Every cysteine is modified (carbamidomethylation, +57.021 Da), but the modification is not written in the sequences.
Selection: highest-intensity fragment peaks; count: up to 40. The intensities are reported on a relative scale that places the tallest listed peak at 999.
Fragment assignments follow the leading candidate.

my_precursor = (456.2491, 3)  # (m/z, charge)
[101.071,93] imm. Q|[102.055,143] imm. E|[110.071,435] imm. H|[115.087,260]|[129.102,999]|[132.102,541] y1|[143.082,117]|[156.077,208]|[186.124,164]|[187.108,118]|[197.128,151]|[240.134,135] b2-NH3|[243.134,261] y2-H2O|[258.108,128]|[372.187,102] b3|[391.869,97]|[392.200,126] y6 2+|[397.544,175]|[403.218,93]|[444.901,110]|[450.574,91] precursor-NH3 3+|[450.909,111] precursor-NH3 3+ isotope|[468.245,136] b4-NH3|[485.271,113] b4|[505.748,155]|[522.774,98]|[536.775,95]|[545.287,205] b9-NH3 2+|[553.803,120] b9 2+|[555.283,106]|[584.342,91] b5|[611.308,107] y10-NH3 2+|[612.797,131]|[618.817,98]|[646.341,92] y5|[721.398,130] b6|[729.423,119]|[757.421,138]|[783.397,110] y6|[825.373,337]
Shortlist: {"KQDLVHKEQEL": "very high, 99%"}
PTMs: none
Molecular formula: C59H99N17O20
Error: +0.2 ppm
From protein: F-box only protein 41 (FBXO41, Q8TF61)
Position in protein: 287-297
Measured neutral mass: 1365.725 Da

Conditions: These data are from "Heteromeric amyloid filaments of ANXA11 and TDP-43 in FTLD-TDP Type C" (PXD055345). Sample organism: Homo sapiens. The sample: material: prefrontal cortex, sarkosyl-insoluble filament extract; clinical group: FTLD-TDP type C; extract: sarkosyl-insoluble, chymotrypsin digest; fraction: 1. The digest was prepared with chymotrypsin. The peptide ions were fragmented by HCD; the mass spectrometer was Q Exactive Plus.